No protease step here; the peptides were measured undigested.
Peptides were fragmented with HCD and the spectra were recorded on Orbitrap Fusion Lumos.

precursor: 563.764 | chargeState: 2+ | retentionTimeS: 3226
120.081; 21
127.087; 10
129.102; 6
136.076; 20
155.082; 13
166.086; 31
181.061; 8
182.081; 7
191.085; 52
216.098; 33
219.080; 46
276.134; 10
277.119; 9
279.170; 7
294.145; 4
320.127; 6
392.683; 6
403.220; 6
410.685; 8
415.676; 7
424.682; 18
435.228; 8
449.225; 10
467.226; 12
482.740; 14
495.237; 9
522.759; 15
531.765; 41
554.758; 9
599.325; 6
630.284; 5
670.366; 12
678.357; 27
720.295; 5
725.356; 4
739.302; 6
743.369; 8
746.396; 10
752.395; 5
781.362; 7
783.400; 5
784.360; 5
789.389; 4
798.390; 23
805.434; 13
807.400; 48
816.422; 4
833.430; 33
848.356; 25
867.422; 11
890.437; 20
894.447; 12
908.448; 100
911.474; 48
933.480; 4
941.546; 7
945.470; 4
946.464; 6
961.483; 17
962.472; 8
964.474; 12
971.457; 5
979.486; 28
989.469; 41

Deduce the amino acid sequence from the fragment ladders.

The precursor sits at m/z 563.764 with charge 2+, so the neutral mass is 1125.513 Da.

Series: y; read from: C-terminus; start: water plus a proton (19.018):
y1 166.086: +147.068 = F
y2 279.170: +113.084 = L/I
y(n) 678.357: +399.187 = a gap of unknown composition
y(n) 807.400: +129.043 = E
y(n) 908.448: +101.048 = T
y(n) 979.486: +71.038 = A
Whole peptide (MH+) minus the last y ion: 147.03 = M(+15.99)

For the b series, read from the N-terminus and start from a proton (1.007):
b2 219.080: +218.073 = a mass that would fit A + M(+15.99), or M + S
b3 320.127: +101.047 = T
b(n) 720.295: +400.168 = a gap of unknown composition
b(n) 848.356: +128.061 = Q
Spacing between the final b ion and MH+ minus water: 260.15 = a mass that would fit F + L/I

From b 720.295, y 678.357 and the neutral mass: 271.12 = a mass that would fit D + R

From these steps alone: M(ox)ATE[271.12]QLF. L stands for leucine or isoleucine, which have the same mass.

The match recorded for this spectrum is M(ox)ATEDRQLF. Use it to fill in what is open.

DR accounts for the 271.12 gap (calc. 271.128).
The whole peptide comes to 1125.512 Da, against 1125.513 measured.

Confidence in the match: almost certain, 99%
Assignments: 908.448: y7 | 191.085: a2 | 807.400: y6 | 219.080: b2 | 531.765: p-CH4SO(2+) | 166.086: y1 | 979.486: y8 | 678.357: y5 | 848.356: b7 | 120.081: imm. F | 890.437: y7-H2O | 424.682: b7(2+) | 155.082: b2-CH4SO | 554.758: p-H2O(2+) | 279.170: y2 | 415.676: b7-H2O(2+) | 320.127: b3 | 784.360: b7-CH4SO | 720.295: b6 | 789.389: y6-H2O